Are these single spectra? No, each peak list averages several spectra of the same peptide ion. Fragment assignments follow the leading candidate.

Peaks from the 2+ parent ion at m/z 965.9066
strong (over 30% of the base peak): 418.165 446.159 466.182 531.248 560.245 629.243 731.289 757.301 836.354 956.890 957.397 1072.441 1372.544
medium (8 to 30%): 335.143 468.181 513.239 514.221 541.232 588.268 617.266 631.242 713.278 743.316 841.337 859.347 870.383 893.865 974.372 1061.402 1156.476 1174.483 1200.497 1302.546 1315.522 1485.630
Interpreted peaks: y2 = 335.143, a4 = 418.165, b4 = 446.159, y3 = 466.182, b5-H2O = 541.232, y4 = 629.243, b7-H2O = 713.278, b7 = 731.289, y12^2 = 743.316, y5 = 757.301, y13^2 = 836.354, b8-H2O = 841.337, b8 = 859.347, y6 = 870.383, y14^2 = 893.865, precursor-H2O^2 = 956.890, precursor-H2O^2 M+1 = 957.397, b9 = 974.372, b10 = 1061.402, y8 = 1072.441, b11-H2O = 1156.476, b11 = 1174.483, y9 = 1200.497, b12 = 1302.546, y10 = 1315.522, y11 = 1372.544, y12 = 1485.630
Sequence: GSDWLGDQDSIQYMC[+57.0215]R (0.99)
PTMs: carbamidomethylation on C15
Formula: C80H119N23O29S2
Share of listed intensity explained: 83%
Backbone bonds with an ion: 13 of 15

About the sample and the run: Origin (species): Zea mays. How were the ions fragmented? By CID.